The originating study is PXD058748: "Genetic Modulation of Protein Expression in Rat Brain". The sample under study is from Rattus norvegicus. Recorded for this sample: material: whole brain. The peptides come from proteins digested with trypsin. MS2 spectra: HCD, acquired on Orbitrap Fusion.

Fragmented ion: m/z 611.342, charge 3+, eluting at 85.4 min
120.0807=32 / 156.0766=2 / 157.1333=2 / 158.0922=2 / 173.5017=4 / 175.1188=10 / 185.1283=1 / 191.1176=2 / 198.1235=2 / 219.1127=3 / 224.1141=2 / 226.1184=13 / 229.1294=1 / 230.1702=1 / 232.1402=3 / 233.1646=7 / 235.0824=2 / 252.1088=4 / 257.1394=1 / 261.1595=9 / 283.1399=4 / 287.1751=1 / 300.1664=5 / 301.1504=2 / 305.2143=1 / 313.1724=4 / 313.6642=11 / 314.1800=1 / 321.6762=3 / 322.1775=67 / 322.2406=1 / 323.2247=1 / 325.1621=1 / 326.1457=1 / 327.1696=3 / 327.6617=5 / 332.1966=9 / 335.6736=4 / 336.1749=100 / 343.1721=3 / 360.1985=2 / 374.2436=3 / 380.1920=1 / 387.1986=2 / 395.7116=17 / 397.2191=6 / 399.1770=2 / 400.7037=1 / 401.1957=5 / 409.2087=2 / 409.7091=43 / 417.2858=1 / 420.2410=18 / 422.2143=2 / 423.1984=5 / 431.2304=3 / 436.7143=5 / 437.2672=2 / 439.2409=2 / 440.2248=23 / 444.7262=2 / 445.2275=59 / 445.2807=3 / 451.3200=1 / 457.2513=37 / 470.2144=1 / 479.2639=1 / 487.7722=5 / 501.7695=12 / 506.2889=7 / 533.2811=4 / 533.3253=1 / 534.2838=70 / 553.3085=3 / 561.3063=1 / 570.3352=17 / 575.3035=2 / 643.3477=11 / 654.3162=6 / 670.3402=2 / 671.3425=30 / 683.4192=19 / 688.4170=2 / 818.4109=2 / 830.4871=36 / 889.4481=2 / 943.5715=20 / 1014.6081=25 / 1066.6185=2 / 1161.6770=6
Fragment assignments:
- y1, 175.1188
- y2, 232.1402
- y3, 360.1985
- y4, 457.2513
- y4^2, 229.1294
- y5, 570.3352
- y6, 683.4192
- y7, 830.4871
- y8, 943.5715
- y9, 1014.6081
- y10, 1161.6770
- b1, 420.2410
- b2, 534.2838
- b3, 671.3425
- b3^2, 336.1749
- b4, 818.4109
- b4^2, 409.7091
- b5, 889.4481
- b5^2, 445.2275
- b6^2, 501.7695
- b7^2, 575.3035
- y1-NH3, 158.0922
- y3-NH3, 343.1721
- y4-H2O, 439.2409
- y4-NH3, 440.2248
- y5-NH3, 553.3085
- b3-NH3, 654.3162
- b3-H2O^2, 327.1696
- b3-NH3^2, 327.6617
- b4-H2O^2, 400.7037
- b4-NH3^2, 401.1957
- b5-NH3^2, 436.7143
- a2, 506.2889
- a3, 643.3477
- int AI-CO, 157.1333
- int AI, 185.1283
- int FA-CO, 191.1176
- int PQ-CO, 198.1235
- int FA, 219.1127
- int NH-CO, 224.1141
- int PQ, 226.1184
- int IF-CO, 233.1646
- int NH, 252.1088
- int IF, 261.1595
- int PQG, 283.1399
- int FAI, 332.1966
- int IFI, 374.2436
- int NHF, 399.1770
- int AIFI, 445.2807
- int NHFA, 470.2144
- int FAIF, 479.2639
- imm F, 120.0807
- whole tag, 305.2143
Candidate: [TMTpro]-DNHFAIFIIPQGR - very strong
PTMs: a TMTpro tag on the N-terminus
Elemental formula: C79[13C]7H131N21[15N]2O21
Monoisotopic mass: 1831.0065 Da
Share of listed intensity explained: 80%
Backbone bonds with an ion: 12 of 12
Species: Rattus norvegicus
Neutral mass: 1831.004 Da
Order taken from the database: none